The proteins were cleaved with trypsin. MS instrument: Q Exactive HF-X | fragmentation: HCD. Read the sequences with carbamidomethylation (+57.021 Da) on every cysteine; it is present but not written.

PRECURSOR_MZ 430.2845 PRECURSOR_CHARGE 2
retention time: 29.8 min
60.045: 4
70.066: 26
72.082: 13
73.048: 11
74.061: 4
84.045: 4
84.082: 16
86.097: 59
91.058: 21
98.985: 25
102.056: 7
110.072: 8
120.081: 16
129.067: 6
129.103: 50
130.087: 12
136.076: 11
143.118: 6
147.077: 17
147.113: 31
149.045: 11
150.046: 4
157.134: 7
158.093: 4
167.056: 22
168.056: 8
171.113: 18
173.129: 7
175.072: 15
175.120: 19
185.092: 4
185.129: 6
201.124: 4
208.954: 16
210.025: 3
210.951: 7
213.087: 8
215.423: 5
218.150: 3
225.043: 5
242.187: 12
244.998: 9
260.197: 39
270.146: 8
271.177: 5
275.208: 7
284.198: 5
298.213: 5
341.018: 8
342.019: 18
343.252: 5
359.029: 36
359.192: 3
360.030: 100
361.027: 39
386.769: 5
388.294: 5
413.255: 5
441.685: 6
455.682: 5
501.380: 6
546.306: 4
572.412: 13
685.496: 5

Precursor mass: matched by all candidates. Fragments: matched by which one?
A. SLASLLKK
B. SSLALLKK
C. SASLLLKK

SSLALLKK (B). Matched b and y ions: 7 for A, 10 for B and 6 for C.

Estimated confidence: 0.99
Peak annotations: 60.045 = a1; 84.082 = K-17 immonium; 86.097 = L/I immonium; 129.103 = y1-18; 130.087 = y1-17; 147.077 = a2; 147.113 = y1; 175.072 = b2; 270.146 = b3-18; 275.208 = y2; 298.213 = LAL internal; 343.252 = y6^2; 359.192 = b4; 386.769 = y7^2; 388.294 = y3; 501.380 = y4; 572.412 = y5; 685.496 = y6